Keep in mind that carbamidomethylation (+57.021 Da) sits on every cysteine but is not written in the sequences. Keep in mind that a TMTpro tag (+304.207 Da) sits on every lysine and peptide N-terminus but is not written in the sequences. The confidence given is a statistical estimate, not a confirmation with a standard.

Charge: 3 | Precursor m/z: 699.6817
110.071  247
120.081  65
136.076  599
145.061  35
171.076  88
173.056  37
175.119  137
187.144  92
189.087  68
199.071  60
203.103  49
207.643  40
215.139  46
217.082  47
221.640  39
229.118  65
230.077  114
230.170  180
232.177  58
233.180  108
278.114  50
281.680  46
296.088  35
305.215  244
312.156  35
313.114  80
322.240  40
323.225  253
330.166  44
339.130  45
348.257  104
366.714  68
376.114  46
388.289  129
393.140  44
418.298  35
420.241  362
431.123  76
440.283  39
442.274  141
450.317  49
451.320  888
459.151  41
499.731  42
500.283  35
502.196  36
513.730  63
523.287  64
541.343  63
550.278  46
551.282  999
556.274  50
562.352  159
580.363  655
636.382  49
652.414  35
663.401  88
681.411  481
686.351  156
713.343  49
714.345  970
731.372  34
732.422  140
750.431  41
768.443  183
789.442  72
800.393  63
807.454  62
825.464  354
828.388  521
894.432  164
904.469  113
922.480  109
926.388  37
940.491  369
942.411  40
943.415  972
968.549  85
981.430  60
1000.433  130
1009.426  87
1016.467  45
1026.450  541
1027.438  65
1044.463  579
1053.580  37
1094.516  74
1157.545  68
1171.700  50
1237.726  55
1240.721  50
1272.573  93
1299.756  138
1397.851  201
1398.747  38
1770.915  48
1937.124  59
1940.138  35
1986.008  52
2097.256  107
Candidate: DMYNDTLN[Deamidated]GSTEK
Match confidence: very strong
Molecular formula: C76[13C]14H143N17[15N]4O33S; Bonds covered: 12 of 12; Protein match: KH domain-containing RNA-binding protein QKI (Qki, Q91XU1); Location: 55-67; Organism: Rattus norvegicus; Neutral mass: 2096.023 Da; Order taken from the database: none
Peak identities: y(1)+ at 451.32; y(2)+ at 580.36; y(3)+ at 681.41; y(4)+ at 768.44; y(5)+ at 825.46; y(6)+ at 940.49; y(7)+ at 1053.58; b(1)+ at 420.24; b(2)+ at 551.28; b(3)+ at 714.35; b(4)+ at 828.39; b(5)+ at 943.42; b(6)+ at 1044.46; b(7)+ at 1157.55; b(8)+ at 1272.57; y(2)-H2O+ at 562.35; y(2)-H2O++ at 281.68; y(3)-H2O+ at 663.40; y(4)-H2O+ at 750.43; y(5)-H2O+ at 807.45; y(6)-H2O+ at 922.48; b(5)-NH3+ at 926.39; b(6)-H2O+ at 1026.45; b(6)-NH3+ at 1027.44; a(2)+ at 523.29; a(3)+ at 686.35; a(4)+ at 800.39; a(6)+ at 1016.47; internal GS at 145.06; internal ST-H2O at 171.08; internal N[Deamidated]G at 173.06; internal TL-CO at 187.14; internal ST at 189.09; internal DT-H2O at 199.07; internal TL at 215.14; internal DT at 217.08; internal LN[Deamidated] at 229.12; internal ND at 230.08; internal YN at 278.11; internal DTL-H2O at 312.16; internal DTL at 330.17; internal YND at 393.14; immonium Y at 136.08; tag ion at 305.22

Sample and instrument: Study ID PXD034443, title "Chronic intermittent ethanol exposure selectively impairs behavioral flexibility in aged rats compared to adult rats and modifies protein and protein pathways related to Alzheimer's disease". Source organism: Rattus norvegicus. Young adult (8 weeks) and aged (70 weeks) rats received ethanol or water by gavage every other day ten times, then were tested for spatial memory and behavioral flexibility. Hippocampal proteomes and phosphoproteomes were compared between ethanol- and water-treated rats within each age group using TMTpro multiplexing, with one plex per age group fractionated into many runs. Sample conditions: material: hippocampus; time: aged (70 weeks old at start); tmt mix: ethanol gavage and water gavage rats; fraction: 14. The proteins underwent trypsin digestion. Instrument of acquisition: Q Exactive HF.